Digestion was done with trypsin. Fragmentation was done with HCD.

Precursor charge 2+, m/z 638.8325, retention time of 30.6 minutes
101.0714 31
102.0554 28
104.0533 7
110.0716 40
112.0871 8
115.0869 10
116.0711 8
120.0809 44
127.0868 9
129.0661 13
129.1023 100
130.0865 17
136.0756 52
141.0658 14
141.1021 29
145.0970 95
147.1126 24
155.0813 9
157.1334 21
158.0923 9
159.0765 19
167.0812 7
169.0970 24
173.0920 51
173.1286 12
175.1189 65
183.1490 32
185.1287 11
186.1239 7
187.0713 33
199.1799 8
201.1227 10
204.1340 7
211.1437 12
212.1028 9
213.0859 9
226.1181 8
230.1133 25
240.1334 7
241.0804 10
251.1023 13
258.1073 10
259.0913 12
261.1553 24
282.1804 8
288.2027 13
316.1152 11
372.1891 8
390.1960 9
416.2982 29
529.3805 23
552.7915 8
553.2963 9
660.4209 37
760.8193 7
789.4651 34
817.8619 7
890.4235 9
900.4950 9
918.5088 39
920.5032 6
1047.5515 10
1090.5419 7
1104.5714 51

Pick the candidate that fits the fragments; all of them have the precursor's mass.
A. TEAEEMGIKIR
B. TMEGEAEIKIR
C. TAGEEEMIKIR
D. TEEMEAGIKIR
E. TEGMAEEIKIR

TAGEEEMIKIR, candidate C. Matched b and y ions per candidate: 4 for A, 4 for B, 12 for C, 4 for D and 4 for E.

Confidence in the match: near certain
Fragment annotation: 102.0554 is E immonium; 104.0533 is M immonium; 112.0871 is R-NH3 immonium; 145.0970 is a2; 155.0813 is b2-H2O; 158.0923 is y1-NH3; 173.0920 is b2; 175.1189 is y1; 212.1028 is b3-H2O; 230.1133 is b3; 258.1073 is AGE internal; 288.2027 is y2; 316.1152 is GEE internal; 416.2982 is y3; 529.3805 is y4; 552.7915 is y9^2+; 553.2963 is y9^2+ isotope; 660.4209 is y5; 789.4651 is y6; 900.4950 is y7-H2O; 918.5088 is y7; 1047.5515 is y8; 1104.5714 is y9